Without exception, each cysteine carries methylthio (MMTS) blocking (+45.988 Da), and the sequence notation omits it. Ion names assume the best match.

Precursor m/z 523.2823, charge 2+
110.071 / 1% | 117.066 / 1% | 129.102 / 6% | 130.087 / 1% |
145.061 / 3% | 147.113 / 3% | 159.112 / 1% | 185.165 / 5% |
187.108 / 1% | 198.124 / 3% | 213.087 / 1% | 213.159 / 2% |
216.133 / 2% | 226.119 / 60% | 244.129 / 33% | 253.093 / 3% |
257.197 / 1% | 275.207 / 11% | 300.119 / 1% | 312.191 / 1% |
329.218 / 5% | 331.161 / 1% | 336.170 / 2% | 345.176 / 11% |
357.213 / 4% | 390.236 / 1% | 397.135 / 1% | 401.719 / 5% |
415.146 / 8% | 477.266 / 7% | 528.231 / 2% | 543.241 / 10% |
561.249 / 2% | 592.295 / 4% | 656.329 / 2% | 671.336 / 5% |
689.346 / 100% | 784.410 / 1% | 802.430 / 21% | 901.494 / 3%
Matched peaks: 147.113 -> y1 | 275.207 -> y2 | 390.236 -> y3 | 477.266 -> y4 | 592.295 -> y5 | 689.346 -> y6 | 345.176 -> y6²⁺ | 802.430 -> y7 | 401.719 -> y7²⁺ | 901.494 -> y8 | 145.061 -> b2 | 244.129 -> b3 | 357.213 -> b4 | 656.329 -> b7 | 129.102 -> y1-H2O | 130.087 -> y1-NH3 | 257.197 -> y2-H2O | 671.336 -> y6-H2O | 336.170 -> y6-H2O²⁺ | 226.119 -> b3-H2O | 117.066 -> a2 | 216.133 -> a3 | 329.218 -> a4 | 159.112 -> int(SV-CO) | 185.165 -> int(VL-CO) | 187.108 -> int(SV) | 213.087 -> int(PD) | 213.159 -> int(VL) | 300.119 -> int(PDS) | 331.161 -> int(SDK) | 415.146 -> int(PDSD) | 543.241 -> int(PDSDK)
Top hit: GSVLPDSDKK, 0.99
Formula: C44H76N12O17
Explained intensity: 96%

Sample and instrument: This sample is of Rattus norvegicus origin. Enzyme: trypsin. MS/MS on Orbitrap Exploris 480, fragmentation by HCD.